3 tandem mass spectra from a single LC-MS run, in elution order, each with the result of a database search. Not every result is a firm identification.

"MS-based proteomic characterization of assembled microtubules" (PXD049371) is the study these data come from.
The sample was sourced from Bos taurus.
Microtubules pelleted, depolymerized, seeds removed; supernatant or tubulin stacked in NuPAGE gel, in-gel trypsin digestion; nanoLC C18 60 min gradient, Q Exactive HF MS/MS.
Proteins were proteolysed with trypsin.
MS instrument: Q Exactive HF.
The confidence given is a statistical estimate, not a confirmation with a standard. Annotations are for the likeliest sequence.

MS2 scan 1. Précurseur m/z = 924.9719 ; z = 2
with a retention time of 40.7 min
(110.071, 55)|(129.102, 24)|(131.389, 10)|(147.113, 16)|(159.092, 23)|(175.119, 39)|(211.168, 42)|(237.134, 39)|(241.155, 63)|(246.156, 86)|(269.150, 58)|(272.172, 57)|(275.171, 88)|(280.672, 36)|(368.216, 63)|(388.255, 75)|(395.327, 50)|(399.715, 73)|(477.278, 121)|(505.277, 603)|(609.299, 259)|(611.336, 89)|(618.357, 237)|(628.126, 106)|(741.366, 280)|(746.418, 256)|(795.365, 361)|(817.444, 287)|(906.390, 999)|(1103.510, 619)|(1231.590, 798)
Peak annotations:
imm(H) 110.071
y1-H2O 129.102
y1 147.113
int VH 237.134
a2 241.155
b2 269.150
y3 275.171
b3 368.216
y4 388.255
a4 477.278
b4 505.277
b5 618.357
y14(2+) 741.366
b6 746.418
y11 1103.510
y12 1231.590
Match: (+26.02)-EIVHLQAGQC(+57.02)GNQIGAK
Est. probability: 45%
Other contenders: (+26.02)-EIVHIQAGQC(+57.02)GNQIGAK 45%

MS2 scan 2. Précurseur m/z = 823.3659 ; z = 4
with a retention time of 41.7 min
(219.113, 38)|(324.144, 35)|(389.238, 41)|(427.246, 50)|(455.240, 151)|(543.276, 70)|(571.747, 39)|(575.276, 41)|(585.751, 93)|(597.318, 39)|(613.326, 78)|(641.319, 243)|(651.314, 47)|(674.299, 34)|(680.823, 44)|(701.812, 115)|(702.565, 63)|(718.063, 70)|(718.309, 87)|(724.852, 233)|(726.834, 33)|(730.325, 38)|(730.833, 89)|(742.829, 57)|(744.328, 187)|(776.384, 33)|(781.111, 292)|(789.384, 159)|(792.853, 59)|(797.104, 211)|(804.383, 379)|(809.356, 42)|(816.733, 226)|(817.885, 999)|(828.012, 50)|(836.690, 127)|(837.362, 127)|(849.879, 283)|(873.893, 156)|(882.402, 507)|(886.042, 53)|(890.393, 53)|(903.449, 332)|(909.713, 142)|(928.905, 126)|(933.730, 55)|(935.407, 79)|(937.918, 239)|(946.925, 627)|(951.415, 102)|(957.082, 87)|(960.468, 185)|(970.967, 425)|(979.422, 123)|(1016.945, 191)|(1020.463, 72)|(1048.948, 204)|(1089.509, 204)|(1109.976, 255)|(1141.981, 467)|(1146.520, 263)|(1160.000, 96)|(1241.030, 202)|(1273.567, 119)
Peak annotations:
b2 219.113
y3 389.238
a4 427.246
b4 455.240
a5 613.326
b5 641.319
y13(2+) 776.384
b6 804.383
b7 903.449
b8 960.468
b9 1089.509
b10 1146.520
Match: AFVHWYVGEGM(+15.99)EEGEFC(+57.02)EAREDIAALEK via the M+2 peak
Est. probability: 85%
Other contenders: something else 15%
Cleavages seen: 10 of 27; Stretches of unproven order: A1-F2, V3-H4, M11-E15, F16-A25, L26-K28

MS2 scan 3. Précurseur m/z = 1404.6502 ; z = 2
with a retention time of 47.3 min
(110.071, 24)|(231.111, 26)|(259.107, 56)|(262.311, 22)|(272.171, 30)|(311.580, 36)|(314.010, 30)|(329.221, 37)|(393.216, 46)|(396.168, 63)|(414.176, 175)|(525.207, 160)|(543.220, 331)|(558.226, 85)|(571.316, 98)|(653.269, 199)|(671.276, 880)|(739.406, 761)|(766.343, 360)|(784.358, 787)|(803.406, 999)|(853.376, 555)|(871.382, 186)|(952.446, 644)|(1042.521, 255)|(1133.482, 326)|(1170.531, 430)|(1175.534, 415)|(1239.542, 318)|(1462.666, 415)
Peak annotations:
imm(H) 110.071
b2-H2O 259.107
y3 393.216
b3-H2O 396.168
b3 414.176
b4-H2O 525.207
b4 543.220
int YHEQ 558.226
y5-CH4SO 571.316
b5-H2O 653.269
b5 671.276
y7-CH4SO 739.406
b6-H2O 766.343
b6 784.358
y7 803.406
b7-H2O 853.376
b7 871.382
b8-H2O 952.446
b10 1170.531
y10 1239.542
Match: (+42.01)-AYHEQLSVAEITNAC(+57.02)FEPANQM(+15.99)VK
Est. probability: 40%
Other contenders: something else 60%